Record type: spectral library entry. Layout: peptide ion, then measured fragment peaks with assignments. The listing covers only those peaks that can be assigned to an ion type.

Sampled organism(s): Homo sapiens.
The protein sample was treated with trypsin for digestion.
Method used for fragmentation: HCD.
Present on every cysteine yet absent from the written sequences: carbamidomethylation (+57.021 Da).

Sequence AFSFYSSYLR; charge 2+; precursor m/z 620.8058
120.081	0.776 "imm(F)"
136.076	0.116 "imm(Y)"
175.119	0.130 "y(1)"
191.118	0.734 "a(2)"
207.113	0.228 "internal FS-CO"
219.113	0.352 "b(2)"
235.108	0.110 "internal FS"
288.134	0.165 "b(3)-H2O"
306.145	0.163 "b(3)"
435.204	0.047 "b(4)-H2O"
538.299	0.136 "y(4)"
625.332	0.607 "y(5)"
788.395	0.873 "y(6)"
935.464	0.352 "y(7)"
1004.486	0.054 "y(8)-H2O"
1022.496	1.000 "y(8)"
Posterior probability: 0.99

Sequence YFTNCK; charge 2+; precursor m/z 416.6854
120.080	0.250 "imm(F)"
129.102	0.155 "y(1)-H2O"
130.086	0.057 "y(1)-NH3"
133.043	0.057 "imm(C(cam))"
136.075	1.000 "imm(Y)"
147.113	0.082 "y(1)"
216.098	0.044 "internal TN"
275.081	0.039 "internal NC"
283.144	0.258 "a(2)"
289.132	0.042 "y(2)-H2O"
290.116	0.033 "y(2)-NH3"
307.143	0.311 "y(2)"
376.128	0.032 "internal TNC"
404.159	0.074 "y(3)-NH3"
421.185	0.117 "y(3)"
505.209	0.045 "y(4)-NH3"
522.233	0.312 "y(4)"
651.291	0.060 "y(5)-H2O"
669.301	0.190 "y(5)"
Posterior probability: 0.99

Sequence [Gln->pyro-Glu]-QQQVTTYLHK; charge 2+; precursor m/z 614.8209
136.076	0.149 "imm(Y)"
147.113	0.138 "y(1)"
228.135	0.059 "internal QV"
240.099	0.126 "b(2)"
284.166	0.064 "y(2)"
368.158	0.893 "b(3)"
397.258	0.059 "y(3)"
439.233	0.144 "a(4)"
467.225	0.238 "b(4)"
486.766	0.119 "y(8)-NH3²⁺"
495.276	0.072 "y(8)²⁺"
560.323	0.122 "y(4)"
568.274	0.123 "b(5)"
605.813	0.266 "precursor-H2O²⁺"
606.310	0.489 "precursor-NH3²⁺"
661.369	0.185 "y(5)"
744.407	0.058 "y(6)-H2O"
762.414	1.000 "y(6)"
861.491	0.206 "y(7)"
1082.538	0.110 "b(9)"
Posterior probability: 0.99

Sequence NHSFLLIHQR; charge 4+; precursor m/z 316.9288
110.072	0.248 "imm(H)"
120.081	0.362 "imm(F)"
175.119	0.162 "y(1)"
199.181	0.467 "internal LL-CO"
220.622	0.726 "y(3)²⁺"
227.176	0.124 "internal LL"
235.083	0.114 "b(2)-NH3"
252.109	0.307 "b(2)"
277.164	0.322 "y(4)²⁺"
286.151	0.048 "y(2)-NH3"
303.177	0.275 "y(2)"
321.131	0.149 "b(3)-H2O"
322.115	0.094 "b(3)-NH3"
333.706	0.383 "y(5)²⁺"
339.141	0.182 "b(3)"
364.234	0.038 "internal LIH"
390.248	0.125 "y(6)²⁺"
423.210	0.041 "y(3)-NH3"
440.237	1.000 "y(3)"
468.199	0.247 "b(4)-H2O"
469.184	0.043 "b(4)-NH3"
486.210	0.167 "b(4)"
553.321	0.422 "y(4)"
666.406	0.076 "y(5)"
Posterior probability: 0.99